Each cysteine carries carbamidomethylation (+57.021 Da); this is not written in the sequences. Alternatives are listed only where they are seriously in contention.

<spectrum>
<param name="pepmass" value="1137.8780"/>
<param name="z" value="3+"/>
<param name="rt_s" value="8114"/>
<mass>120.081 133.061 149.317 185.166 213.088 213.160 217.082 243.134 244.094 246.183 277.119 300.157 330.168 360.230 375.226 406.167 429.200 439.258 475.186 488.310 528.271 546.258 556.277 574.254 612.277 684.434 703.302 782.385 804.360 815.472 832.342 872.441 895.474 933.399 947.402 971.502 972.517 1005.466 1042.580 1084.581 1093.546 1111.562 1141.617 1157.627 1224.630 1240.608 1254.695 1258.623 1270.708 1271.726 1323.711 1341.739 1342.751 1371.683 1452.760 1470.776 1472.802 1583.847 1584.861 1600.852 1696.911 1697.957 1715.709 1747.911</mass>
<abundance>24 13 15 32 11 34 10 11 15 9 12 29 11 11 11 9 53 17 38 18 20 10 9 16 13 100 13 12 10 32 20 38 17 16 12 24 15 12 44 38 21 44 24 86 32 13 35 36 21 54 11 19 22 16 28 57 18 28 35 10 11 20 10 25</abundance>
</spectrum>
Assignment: VIFPDYHVIGISELIPDFDVEETGSTFEEN, 90%
Theoretical neutral mass: 3410.6082 Da
Share of listed intensity explained: 39%
Backbone bonds with an ion: 12 of 29
From protein: dITP/XTP pyrophosphatase (SAV1152, P64309)
Protein positions: 19-48
Organism: Staphylococcus aureus
Specificity: one end was not made by the enzyme
Order not fixed by the main ion series: V1-I2, P4-H7, P16-E29
Peak assignments: 133.061 [y1], 1715.709 [y15], 213.160 [b2], 360.230 [b3], 872.441 [b7], 971.502 [b8], 1084.581 [b9], 1141.617 [b10], 1254.695 [b11], 1341.739 [b12], 1470.776 [b13], 1583.847 [b14], 1696.911 [b15], 244.094 [y2-18], 1323.711 [b12-18], 1452.760 [b13-18], 185.166 [a2], 330.168 [int(ISE)], 439.258 [int(LIPD)], 475.186 [int(PDFD)], 574.254 [int(PDFDV)], 612.277 [int(PDYHV)], 120.081 [imm. F], 1342.751 [b12 isotope], 1584.861 [b14 isotope]

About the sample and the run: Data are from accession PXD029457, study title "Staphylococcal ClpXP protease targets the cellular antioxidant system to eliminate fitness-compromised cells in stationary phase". Taxonomy: Staphylococcus aureus. The study asks how Staphylococcus aureus maintains population fitness in stationary phase after growth with excess glucose, proposing that acetate-induced protein damage triggers ClpXP-dependent cell death by degrading antioxidant capacity. Proteomes of a clpP mutant and wild type were compared in stationary phase, with three biological replicates per group. The proteins were cleaved with trypsin. The measurements were made on Orbitrap Fusion Lumos.